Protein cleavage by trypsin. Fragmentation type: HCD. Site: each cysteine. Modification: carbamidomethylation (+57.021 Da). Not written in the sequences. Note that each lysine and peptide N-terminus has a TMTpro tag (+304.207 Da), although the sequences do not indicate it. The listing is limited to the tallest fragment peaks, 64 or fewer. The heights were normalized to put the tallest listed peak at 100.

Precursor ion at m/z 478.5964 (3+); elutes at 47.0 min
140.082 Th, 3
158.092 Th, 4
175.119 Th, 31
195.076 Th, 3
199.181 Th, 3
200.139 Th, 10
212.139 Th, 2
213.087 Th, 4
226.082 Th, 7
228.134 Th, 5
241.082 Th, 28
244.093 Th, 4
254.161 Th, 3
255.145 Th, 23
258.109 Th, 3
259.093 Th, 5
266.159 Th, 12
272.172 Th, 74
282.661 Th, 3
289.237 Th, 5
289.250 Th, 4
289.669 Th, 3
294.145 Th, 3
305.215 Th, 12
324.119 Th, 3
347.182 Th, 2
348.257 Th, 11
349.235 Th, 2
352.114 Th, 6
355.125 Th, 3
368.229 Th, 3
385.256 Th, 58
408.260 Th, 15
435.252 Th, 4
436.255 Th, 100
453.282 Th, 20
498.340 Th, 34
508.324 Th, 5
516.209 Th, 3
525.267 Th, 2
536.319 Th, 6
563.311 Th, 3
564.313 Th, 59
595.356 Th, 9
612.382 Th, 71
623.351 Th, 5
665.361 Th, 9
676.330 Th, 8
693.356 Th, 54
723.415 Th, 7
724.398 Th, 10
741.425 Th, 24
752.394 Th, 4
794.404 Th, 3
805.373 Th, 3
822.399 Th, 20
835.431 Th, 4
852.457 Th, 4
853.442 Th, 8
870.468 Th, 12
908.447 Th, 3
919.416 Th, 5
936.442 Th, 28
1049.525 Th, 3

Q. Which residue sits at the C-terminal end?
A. Arginine, R.

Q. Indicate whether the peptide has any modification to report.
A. Modifications to report: none.

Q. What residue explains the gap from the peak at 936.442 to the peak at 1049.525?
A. A gap of 113.083 fits leucine or isoleucine (L/I), residue mass 113.084.

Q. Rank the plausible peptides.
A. MQEENIIPR
Assignment confidence: 0.99
Close rivals: none close

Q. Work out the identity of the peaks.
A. {"158.092": "y1-17", "175.119": "y1", "200.139": "NI-28 internal", "226.082": "EN-18 internal", "228.134": "NI internal", "241.082": "EE-18 internal", "244.093": "EN internal", "254.161": "y2-18", "255.145": "y2-17", "258.109": "QE internal", "259.093": "EE internal", "272.172": "y2", "305.215": "cleaved tag", "368.229": "y3-17", "385.256": "y3", "408.260": "a1", "436.255": "b1", "498.340": "y4", "536.319": "a2", "564.313": "b2", "595.356": "y5-17", "612.382": "y5", "665.361": "a3", "676.330": "b3-17", "693.356": "b3", "723.415": "y6-18", "724.398": "y6-17", "741.425": "y6", "794.404": "a4", "805.373": "b4-17", "822.399": "b4", "852.457": "y7-18", "853.442": "y7-17", "870.468": "y7", "908.447": "a5", "919.416": "b5-17", "936.442": "b5", "1049.525": "b6"}

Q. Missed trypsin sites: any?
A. The peptide contains none.

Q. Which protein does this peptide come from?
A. Leucine-rich PPR motif-containing protein, mitochondrial (Lrpprc, Q6PB66), residues 980 to 988.